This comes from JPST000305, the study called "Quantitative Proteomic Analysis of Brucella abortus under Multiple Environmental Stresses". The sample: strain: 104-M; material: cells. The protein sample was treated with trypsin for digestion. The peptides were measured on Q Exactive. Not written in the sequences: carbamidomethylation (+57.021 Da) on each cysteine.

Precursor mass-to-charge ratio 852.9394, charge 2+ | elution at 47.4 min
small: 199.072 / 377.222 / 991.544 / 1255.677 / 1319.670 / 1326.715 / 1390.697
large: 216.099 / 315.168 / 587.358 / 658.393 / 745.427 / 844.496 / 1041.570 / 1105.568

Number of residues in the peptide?
Length: 16 residues.

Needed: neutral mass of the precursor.
Using (m/z − 1.00728) × 2, the mass is 1703.864 Da.

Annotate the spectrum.
y3 +MVK	377.22
y5 +PI	587.36
y6 +A	658.39
y7 +S	745.43
y8 +V	844.50
y9 +M[Oxidation]	991.54
y10 +N	1105.57
y12 +DV	1319.67
y13 +A	1390.70
b2 +SQ	216.10
b3 +V	315.17
y10-64	1041.57
y12-64	1255.68
y13-64	1326.72
b2-17	199.07

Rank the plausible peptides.
1. SQVADVNM[Oxidation]VSAPIMVK (0.99)

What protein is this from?
D-3-phosphoglycerate dehydrogenase (serA-1, Q57BJ5), residues 379 to 394.